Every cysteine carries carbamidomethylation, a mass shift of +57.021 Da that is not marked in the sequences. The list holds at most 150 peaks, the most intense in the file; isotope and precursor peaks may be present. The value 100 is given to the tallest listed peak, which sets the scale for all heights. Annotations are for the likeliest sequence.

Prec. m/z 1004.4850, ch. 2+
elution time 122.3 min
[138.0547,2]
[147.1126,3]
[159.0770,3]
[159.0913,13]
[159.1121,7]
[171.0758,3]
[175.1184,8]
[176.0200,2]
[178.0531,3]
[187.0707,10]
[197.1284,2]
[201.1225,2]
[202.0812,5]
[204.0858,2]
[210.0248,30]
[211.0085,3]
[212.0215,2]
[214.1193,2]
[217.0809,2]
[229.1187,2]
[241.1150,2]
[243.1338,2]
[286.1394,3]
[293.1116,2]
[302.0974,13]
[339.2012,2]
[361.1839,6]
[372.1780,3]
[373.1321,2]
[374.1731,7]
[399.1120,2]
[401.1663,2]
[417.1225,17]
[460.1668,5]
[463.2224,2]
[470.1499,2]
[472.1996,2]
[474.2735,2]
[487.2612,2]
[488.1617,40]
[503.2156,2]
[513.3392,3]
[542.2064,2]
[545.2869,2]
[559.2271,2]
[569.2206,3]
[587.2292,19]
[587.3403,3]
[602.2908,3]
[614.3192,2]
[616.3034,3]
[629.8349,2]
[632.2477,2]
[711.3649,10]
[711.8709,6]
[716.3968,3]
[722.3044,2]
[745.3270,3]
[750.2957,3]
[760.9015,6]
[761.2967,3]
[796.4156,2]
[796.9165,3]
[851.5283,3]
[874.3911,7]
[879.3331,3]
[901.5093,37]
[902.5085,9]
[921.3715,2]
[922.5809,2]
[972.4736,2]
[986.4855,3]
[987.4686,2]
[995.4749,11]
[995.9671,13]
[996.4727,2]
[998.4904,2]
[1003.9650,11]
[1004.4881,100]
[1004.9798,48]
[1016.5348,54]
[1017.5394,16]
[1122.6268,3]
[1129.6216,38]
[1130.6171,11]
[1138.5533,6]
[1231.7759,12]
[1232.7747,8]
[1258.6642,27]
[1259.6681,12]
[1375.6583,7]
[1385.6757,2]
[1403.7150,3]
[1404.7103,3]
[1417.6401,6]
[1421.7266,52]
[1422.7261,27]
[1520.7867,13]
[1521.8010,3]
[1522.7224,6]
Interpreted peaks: y9 (1016.53), y12 (1421.73), b5 (488.16), y10 (1129.62), y8 (901.51), y12 isotope (1422.73), y11 (1258.66), b6 (587.23), b4 (417.12), y9 isotope (1017.54), b3 (302.10), y13 (1520.79), y11 isotope (1259.67), p-H2O 2+ (995.47), y10 isotope (1130.62), y12 2+ (711.36), b2 (187.07), y8 isotope (902.51), y1 (175.12), y3 (361.18), y12 2+ isotope (711.87), y13 2+ (760.90), a5 (460.17), b8 (879.33), y12-NH3 (1404.71), b7 (750.30), b6-H2O (569.22), y6 (716.40), internal-DAV (286.14), y13 isotope (1521.80), a2 (159.08), y12-H2O (1403.72), y14 2+ isotope (796.92), internal-ADDA (373.13), b5-H2O (470.15), y14 2+ (796.42), b4-H2O (399.11), internal-LN(deam) (229.12), y11 2+ (629.83), internal-YE (293.11), internal-EL (243.13), internal-LN(deam)-CO (201.12), internal-DDAV (401.17)
Best match: DADDAVYELN(deam)GKELLGER
Assignment confidence: fairly high, 90%
Calculated monoisotopic mass: 2006.9433 Da; Protein match: Serine-arginine protein 55 (B52, P26686); Taxon: Drosophila melanogaster

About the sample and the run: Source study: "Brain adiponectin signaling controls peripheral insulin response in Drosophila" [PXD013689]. Species of origin: Drosophila melanogaster. Proteolysis: trypsin. Instrument | Q Exactive.